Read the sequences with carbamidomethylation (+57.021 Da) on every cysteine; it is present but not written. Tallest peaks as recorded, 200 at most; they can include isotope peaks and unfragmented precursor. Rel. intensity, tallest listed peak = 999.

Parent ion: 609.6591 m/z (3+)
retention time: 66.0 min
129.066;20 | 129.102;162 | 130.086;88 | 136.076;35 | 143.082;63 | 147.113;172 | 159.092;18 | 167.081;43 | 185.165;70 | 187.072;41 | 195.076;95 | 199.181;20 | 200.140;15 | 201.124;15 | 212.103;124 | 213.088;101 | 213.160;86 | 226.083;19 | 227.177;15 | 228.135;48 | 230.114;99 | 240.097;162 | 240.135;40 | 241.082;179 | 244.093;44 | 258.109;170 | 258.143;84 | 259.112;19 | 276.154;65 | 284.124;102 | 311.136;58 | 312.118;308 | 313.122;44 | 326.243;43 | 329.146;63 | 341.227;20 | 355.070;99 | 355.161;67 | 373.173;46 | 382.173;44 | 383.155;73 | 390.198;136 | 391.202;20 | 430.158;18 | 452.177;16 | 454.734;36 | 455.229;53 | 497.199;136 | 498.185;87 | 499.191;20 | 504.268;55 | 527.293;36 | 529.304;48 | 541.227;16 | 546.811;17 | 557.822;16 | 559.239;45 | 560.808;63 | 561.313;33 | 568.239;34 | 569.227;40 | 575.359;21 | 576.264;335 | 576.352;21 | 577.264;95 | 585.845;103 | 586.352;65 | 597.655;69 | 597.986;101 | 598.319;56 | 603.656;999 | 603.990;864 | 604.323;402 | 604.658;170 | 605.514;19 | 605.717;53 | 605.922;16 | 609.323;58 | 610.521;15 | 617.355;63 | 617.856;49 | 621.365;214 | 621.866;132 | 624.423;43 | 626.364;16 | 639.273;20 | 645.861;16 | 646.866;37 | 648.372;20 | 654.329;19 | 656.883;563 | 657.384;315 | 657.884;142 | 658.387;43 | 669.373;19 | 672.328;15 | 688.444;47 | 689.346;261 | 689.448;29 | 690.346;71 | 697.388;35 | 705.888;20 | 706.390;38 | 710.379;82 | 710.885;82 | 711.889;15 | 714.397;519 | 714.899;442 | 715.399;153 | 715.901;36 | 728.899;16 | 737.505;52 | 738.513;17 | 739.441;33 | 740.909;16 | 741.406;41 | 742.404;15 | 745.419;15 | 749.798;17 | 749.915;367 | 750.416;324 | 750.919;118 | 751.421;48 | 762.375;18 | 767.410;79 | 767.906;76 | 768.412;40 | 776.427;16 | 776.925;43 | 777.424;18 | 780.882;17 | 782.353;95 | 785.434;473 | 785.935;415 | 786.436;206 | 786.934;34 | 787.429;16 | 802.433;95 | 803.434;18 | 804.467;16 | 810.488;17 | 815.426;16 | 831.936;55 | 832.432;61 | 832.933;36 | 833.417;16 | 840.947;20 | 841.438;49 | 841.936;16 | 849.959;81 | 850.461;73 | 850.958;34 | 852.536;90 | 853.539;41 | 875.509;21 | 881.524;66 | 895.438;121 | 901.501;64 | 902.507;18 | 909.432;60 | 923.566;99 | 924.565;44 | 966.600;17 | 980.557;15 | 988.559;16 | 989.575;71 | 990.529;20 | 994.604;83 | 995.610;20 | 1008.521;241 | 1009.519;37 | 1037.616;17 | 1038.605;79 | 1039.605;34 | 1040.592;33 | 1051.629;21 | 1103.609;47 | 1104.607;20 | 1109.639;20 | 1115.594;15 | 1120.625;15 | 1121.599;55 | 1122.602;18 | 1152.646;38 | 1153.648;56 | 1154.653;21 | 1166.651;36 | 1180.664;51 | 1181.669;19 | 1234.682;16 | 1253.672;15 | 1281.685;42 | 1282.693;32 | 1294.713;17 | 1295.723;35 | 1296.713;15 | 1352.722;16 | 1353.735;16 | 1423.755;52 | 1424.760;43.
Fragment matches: 147.113 y1 +K; 276.154 y2 +E; 390.198 y3 +N; 576.264 y5 +GE; 689.346 y6 +I; 802.433 y7 +L; 901.501 y8 +V; 529.304 y9^2 +R; 585.845 y10^2 +L; 621.365 y11^2 +A; 656.883 y12^2 +A; 714.397 y13^2 +D; 749.915 y14^2 +A; 785.434 y15^2 +A; 849.959 y16^2 +E; 258.109 b2 +QE; 329.146 b3 +A; 129.102 y1-H2O; 130.086 y1-NH3; 258.143 y2-H2O; 373.173 y3-NH3; 559.239 y5-NH3; 1295.723 y12-NH3; 648.372 y12-NH3^2; 705.888 y13-NH3^2; 740.909 y14-H2O^2; 741.406 y14-NH3^2; 776.427 y15-H2O^2; 776.925 y15-NH3^2; 841.438 y16-NH3^2; 240.097 b2-H2O; 241.082 b2-NH3; 311.136 b3-H2O; 312.118 b3-NH3; 382.173 b4-H2O; 383.155 b4-NH3; 497.199 b5-H2O; 498.185 b5-NH3; 568.239 b6-H2O; 569.227 b6-NH3; 639.273 b7-H2O; 454.734 b9-H2O^2; 455.229 b9-NH3^2; 1008.521 b10-NH3; 504.268 b10-H2O^2; 1121.599 b11-NH3; 560.808 b11-H2O^2; 1234.682 b12-NH3; 617.355 b12-H2O^2; 645.861 b13-H2O^2; 710.379 b14-H2O^2; 767.410 b15-H2O^2; 230.114 a2; 603.656 parent-H2O^3; 143.082 internal AA; 185.165 internal VL-CO; 187.072 internal AD; 199.181 internal LI-CO; 213.160 internal VL; 226.083 internal EN-H2O; 227.177 internal LI; 244.093 internal EN; 326.243 internal VLI; 341.227 internal ALR; 430.158 internal GENE; 259.112 b2+i; 313.122 b3-NH3+i; 391.202 y3+i; 499.191 b5-NH3+i; 561.313 b11-H2O^2+i; 577.264 y5+i; 586.352 y10^2+i; 603.990 parent-H2O^3+i; 604.323 parent-H2O^3+2i; 604.658 parent-H2O^3+3i; 617.856 b12-H2O^2+i; 621.866 y11^2+i; 657.384 y12^2+i; 657.884 y12^2+2i; 658.387 y12^2+3i; 690.346 y6+i; 710.885 b14-H2O^2+i; 714.899 y13^2+i; 715.399 y13^2+2i; 715.901 y13^2+3i; 750.416 y14^2+i; 750.919 y14^2+2i; 751.421 y14^2+3i; 767.906 b15-H2O^2+i; 768.412 b15-H2O^2+2i; 777.424 y15-NH3^2+i; 785.935 y15^2+i; 786.436 y15^2+2i; 786.934 y15^2+3i; 803.434 y7+i; 841.936 y16-NH3^2+i; 850.461 y16^2+i; 850.958 y16^2+2i; 902.507 y8+i; 1009.519 b10-NH3+i; 1122.602 b11-NH3+i
Assignment: QEAADAALRVLIGENEK (0.99)
Molecular formula: C77H131N23O28; Calculated monoisotopic mass: 1825.9534 Da

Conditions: The material is from Homo sapiens. Proteolytic enzyme: trypsin. The fragmentation method was HCD.